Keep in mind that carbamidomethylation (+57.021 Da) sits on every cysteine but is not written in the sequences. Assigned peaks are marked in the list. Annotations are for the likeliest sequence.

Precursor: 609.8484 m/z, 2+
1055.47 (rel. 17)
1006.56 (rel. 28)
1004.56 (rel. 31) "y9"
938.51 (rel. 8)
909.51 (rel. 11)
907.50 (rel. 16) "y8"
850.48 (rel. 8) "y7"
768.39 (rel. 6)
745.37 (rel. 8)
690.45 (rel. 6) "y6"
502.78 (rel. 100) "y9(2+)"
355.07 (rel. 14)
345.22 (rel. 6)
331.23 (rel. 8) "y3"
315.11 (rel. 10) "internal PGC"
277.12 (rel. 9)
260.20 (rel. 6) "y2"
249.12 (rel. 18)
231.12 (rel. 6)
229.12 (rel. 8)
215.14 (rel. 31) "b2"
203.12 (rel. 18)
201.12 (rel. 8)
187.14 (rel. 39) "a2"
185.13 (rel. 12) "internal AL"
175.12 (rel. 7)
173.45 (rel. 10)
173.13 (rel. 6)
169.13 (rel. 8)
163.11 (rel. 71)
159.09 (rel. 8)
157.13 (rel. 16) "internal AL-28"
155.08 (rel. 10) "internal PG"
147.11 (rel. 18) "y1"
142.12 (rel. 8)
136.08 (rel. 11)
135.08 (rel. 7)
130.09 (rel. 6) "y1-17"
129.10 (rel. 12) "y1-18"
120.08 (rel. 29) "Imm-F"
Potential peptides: {"LTPGCLFVALK": 0.99}
Modifications: only the fixed ones
Elemental formula: C57H95N13O14S
Calculated mass: 1217.6842 Da
Precursor mass error: -1.6 ppm
Matched intensity: 54%
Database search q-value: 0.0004
Protein match: UDP-N-acetylmuramoyl-tripeptide--D-alanyl-D-alanine ligase (murF, P11880)
Protein positions: 34-44
Neutral mass: 1217.682 Da
Order taken from the database: L1-T2, L6-V8

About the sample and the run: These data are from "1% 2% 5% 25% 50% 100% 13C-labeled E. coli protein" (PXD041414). Species sampled: Escherichia coli. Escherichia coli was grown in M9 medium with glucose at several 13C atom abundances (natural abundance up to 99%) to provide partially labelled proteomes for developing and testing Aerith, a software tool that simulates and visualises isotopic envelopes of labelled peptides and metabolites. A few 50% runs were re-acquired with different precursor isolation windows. The sample: material: cells; medium: M9 minimal medium with glucose; extract: TCA-acetone protein extract, FASP tryptic digest; treatment: 13C-glucose labelling; dose: 5% 13C atom abundance. The proteins had been digested by trypsin. Mass spectrometer Orbitrap Fusion, fragmentation HCD.